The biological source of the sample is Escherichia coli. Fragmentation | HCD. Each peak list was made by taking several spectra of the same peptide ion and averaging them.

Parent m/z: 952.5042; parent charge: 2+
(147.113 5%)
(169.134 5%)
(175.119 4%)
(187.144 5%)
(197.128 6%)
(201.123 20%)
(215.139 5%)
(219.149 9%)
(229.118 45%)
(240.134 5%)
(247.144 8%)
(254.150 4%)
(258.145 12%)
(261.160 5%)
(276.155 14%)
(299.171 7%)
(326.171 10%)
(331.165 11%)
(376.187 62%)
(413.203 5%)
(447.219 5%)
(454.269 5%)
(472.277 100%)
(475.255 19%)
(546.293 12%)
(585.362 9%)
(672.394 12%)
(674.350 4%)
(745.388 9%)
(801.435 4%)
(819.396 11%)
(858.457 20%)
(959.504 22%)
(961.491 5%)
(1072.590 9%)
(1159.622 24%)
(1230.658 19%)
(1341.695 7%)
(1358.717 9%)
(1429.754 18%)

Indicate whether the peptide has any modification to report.
None to report.

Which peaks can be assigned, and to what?
147.11 = y1, 169.13 = int(PV-CO), 187.14 = int(LT-CO), 197.13 = int(PV), 201.12 = a2, 215.14 = int(LT), 219.15 = int(FV-CO), 229.12 = b2, 247.14 = int(FV), 258.15 = y2-H2O, 261.16 = int(LF), 276.16 = y2, 299.17 = int(VAQ), 326.17 = int(PVE), 376.19 = b3, 454.27 = y4-H2O, 472.28 = y4, 475.26 = b4, 546.29 = b5, 585.36 = y5, 672.39 = y6, 674.35 = b6, 745.39 = b7, 801.44 = y7, 858.46 = y8, 959.50 = y9, 1072.59 = y10, 1159.62 = y11, 1230.66 = y12, 1341.70 = y13-NH3, 1358.72 = y13, 1429.75 = y14

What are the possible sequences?
DLFVAQASLTGESLPVEK (confidence 0.99)

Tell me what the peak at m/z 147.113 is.
m/z 147.113, ion y1, the last residue (K), charge 1+.

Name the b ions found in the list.
b2, b3, b4, b5, b6 and b7.

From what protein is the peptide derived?
Magnesium-transporting ATPase, P-type 1 (mgtA, P0ABB8), residues 204 to 221.